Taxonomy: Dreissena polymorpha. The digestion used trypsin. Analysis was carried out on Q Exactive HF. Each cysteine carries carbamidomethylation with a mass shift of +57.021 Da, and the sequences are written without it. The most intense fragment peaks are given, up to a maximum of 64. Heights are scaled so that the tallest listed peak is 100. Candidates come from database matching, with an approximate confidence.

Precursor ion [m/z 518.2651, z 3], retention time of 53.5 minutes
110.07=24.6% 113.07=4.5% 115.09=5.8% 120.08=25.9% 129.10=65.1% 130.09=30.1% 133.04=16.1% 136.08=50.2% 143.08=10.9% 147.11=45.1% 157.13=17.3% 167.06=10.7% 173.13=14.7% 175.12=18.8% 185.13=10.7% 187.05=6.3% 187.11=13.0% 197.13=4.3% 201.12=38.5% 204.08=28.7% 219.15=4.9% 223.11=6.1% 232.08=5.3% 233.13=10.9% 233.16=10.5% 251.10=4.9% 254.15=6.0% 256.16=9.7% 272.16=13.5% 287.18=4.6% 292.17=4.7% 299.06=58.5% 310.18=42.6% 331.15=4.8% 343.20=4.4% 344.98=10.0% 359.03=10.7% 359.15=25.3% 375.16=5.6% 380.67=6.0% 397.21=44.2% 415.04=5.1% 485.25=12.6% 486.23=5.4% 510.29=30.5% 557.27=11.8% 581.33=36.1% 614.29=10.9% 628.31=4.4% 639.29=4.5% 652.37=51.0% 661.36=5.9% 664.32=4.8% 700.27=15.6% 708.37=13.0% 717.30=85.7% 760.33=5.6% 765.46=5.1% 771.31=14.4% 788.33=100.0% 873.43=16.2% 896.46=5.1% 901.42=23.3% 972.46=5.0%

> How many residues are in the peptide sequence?
Peptide length = 14 residues.

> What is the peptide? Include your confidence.
CAVRDDALAALSYK
Probability: 0.99
Alternative assignments: none found

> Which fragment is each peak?
* 788.33 = b7
* 717.30 = b6
* 129.10 = y1-18
* 652.37 = y6
* 136.08 = Y immonium
* 147.11 = y1
* 397.21 = y3
* 310.18 = y2
* 201.12 = internal LS
* 581.33 = y5
* 510.29 = y4
* 130.09 = y1-17
* 204.08 = a2
* 359.15 = b6^2+
* 901.42 = b8
* 157.13 = internal AL-28
* 873.43 = a8
* 133.04 = a1
* 700.27 = b6-17
* 173.13 = internal LS-28
* 771.31 = b7-17
* 272.16 = internal ALS
* 143.08 = internal AA
* 185.13 = internal AL
* 256.16 = internal ALA
* 223.11 = internal SY-28
* 254.15 = internal ALS-18
* 661.36 = y12^2+
* 115.09 = internal AA-28
* 486.23 = internal VRDD
* 232.08 = b2
* 765.46 = y7
* 972.46 = b9
* 251.10 = internal SY
* 331.15 = b3
* 292.17 = y2-18
* 343.20 = internal AALS

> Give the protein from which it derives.
EGF-like domain-containing protein (DPMN_004896, A0A9D4MSG1), residues 91 to 104.

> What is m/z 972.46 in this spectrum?
The ion b9 accounts for m/z 972.46: the first 9 residues (CAVRDDALA), charge 1+.

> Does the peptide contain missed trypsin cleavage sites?
The enzyme failed to cut after R4, giving a count of 1.